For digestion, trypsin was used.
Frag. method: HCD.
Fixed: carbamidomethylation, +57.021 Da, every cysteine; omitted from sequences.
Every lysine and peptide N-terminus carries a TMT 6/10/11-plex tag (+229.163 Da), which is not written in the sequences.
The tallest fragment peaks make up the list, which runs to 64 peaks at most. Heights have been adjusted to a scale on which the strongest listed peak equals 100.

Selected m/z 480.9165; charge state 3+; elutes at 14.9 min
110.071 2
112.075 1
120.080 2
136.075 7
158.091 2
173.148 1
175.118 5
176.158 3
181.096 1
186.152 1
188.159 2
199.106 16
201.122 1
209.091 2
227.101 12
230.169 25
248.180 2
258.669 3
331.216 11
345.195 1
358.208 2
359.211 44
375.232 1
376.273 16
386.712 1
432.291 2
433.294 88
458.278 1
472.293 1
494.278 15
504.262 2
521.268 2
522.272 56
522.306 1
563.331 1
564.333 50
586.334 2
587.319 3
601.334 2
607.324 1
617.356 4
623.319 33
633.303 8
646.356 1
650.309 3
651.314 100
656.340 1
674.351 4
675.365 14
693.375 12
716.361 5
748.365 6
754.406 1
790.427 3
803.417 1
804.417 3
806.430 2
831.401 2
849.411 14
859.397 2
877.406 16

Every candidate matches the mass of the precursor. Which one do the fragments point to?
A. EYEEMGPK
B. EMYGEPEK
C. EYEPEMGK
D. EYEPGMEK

Answer: C (EYEPEMGK). Matches among the b and y ions: 5 for A, 2 for B, 10 for C and 7 for D.

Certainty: 99%
Annotated peaks: 136.08 = Imm-Y; 199.11 = EP-CO internal; 209.09 = EP-H2O internal; 227.10 = EP internal; 230.17 = tag ion; 331.22 = a1; 359.21 = b1; 376.27 = y1; 386.71 = y5-H2O^2; 433.29 = y2; 494.28 = a2; 504.26 = b2-H2O; 522.27 = b2; 564.33 = y3; 623.32 = a3; 633.30 = b3-H2O; 651.31 = b3; 675.37 = y4-H2O; 693.38 = y4; 748.37 = b4; 790.43 = y5; 849.41 = a5; 859.40 = b5-H2O; 877.41 = b5